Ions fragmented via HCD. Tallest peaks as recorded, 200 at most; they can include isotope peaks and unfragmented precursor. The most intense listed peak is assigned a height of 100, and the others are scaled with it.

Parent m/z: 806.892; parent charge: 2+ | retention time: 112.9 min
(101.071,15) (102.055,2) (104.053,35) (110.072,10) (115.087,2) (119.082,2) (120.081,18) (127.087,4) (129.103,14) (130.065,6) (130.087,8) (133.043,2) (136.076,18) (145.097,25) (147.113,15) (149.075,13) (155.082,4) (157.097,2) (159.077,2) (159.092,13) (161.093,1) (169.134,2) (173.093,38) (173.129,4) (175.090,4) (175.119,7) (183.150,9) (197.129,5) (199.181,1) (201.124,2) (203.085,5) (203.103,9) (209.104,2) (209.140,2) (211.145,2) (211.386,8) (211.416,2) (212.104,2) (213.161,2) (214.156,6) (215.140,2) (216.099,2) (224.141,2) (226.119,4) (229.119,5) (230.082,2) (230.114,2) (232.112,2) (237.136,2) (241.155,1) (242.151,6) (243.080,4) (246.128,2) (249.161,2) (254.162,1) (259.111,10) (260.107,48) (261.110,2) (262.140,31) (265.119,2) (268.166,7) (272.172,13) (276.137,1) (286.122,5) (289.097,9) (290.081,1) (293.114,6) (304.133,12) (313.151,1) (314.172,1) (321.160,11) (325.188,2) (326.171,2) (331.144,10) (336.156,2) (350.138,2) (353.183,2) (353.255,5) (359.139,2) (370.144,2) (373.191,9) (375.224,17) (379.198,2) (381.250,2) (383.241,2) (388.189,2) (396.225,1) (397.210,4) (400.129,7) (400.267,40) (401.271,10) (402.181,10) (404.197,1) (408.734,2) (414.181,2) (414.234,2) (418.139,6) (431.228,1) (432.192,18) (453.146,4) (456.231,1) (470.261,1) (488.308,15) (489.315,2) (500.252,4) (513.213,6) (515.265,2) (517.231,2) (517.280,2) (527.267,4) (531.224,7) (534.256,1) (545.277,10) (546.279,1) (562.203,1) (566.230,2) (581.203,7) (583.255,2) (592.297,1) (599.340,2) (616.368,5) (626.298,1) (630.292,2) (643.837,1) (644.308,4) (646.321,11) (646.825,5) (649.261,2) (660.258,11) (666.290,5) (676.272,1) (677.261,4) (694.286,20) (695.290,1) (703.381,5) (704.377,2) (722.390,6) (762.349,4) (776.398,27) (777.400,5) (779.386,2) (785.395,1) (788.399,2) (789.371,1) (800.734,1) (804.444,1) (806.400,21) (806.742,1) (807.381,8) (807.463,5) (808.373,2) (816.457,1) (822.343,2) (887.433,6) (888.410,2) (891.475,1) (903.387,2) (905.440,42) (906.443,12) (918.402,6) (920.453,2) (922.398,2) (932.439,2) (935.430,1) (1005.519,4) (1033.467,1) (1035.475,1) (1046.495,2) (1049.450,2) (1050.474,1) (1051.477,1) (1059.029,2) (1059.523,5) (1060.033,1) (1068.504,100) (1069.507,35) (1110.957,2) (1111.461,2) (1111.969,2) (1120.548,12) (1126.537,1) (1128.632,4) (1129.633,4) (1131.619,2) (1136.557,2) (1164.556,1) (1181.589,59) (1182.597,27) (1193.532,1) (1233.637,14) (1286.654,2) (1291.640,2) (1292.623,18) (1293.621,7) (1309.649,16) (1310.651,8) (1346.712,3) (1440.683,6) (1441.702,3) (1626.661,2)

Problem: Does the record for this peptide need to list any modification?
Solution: Yep: carbamidomethylation on C8.

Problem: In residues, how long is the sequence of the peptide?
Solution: Length: 13 residues.

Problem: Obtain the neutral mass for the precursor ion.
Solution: Subtract 1.00728 from the m/z and multiply the result by 2: 1611.769 Da.

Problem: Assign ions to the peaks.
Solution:
- y1 +K, 147.113
- y2 +D, 262.140
- y3 +I, 375.224
- y4 +L, 488.308
- y5 +Q, 616.368
- y6 +C[Carbamidomethyl], 776.398
- y7 +E, 905.440
- y8 +Y, 1068.504
- y9 +L, 1181.589
- y10 +Q, 1309.649
- y11 +M, 1440.683
- b2 +TA, 173.093
- b3 +M, 304.133
- b4 +Q, 432.192
- b5 +L, 545.277
- y1-H2O, 129.103
- y1-NH3, 130.087
- y5-NH3, 599.340
- y7-H2O, 887.433
- y7-NH3, 888.410
- y8-NH3, 1051.477
- y9-NH3, 1164.556
- y10-H2O, 1291.640
- y10-NH3, 1292.623
- y10-H2O++, 646.321
- b2-H2O, 155.082
- b3-H2O, 286.122
- b4-H2O, 414.181
- b5-H2O, 527.267
- a2, 145.097
- a3, 276.137
- a4, 404.197
- a5, 517.280
- internal AM-CO, 175.090
- internal ID-CO, 201.124
- internal AM, 203.085
- internal QL-CO, 214.156
- internal ID, 229.119
- internal MQ-CO, 232.112
- internal QL, 242.151
- internal MQ, 260.107
- internal YE-CO, 265.119
- internal C[Carbamidomethyl]Q, 289.097
- internal EC[Carbamidomethyl], 290.081
- internal YE, 293.114
- internal AMQ, 331.144
- internal MQL, 373.191
- internal EC[Carbamidomethyl]Q-H2O, 400.129
- internal C[Carbamidomethyl]QL, 402.181
- internal EC[Carbamidomethyl]Q, 418.139
- internal YEC[Carbamidomethyl], 453.146
- internal QLID, 470.261
- internal C[Carbamidomethyl]QLI, 515.265
- internal EC[Carbamidomethyl]QL, 531.224
- internal QLYE, 534.256
- internal LYEC[Carbamidomethyl], 566.230
- internal YEC[Carbamidomethyl]Q, 581.203
- imm Q, 101.071
- imm E, 102.055
- imm M, 104.053
- imm C(cam), 133.043
- imm Y, 136.076
- internal MQ isotope, 261.110
- y4 isotope, 489.315
- b5 isotope, 546.279
- y10-H2O++ isotope, 646.825
- y6 isotope, 777.400
- y7 isotope, 906.443
- y8 isotope, 1069.507
- y9 isotope, 1182.597
- y10-NH3 isotope, 1293.621
- y10 isotope, 1310.651

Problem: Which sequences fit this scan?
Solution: TAMQLYEC[Carbamidomethyl]QLIDK (99%)
Apparently also in the isolation window: IGPILDNSTLQSEVK (2+), giving b3 268.166, b4 381.250, y7 804.444, y8 891.475, y9 1005.519, y10 1120.548, y11 1233.637, y12 1346.712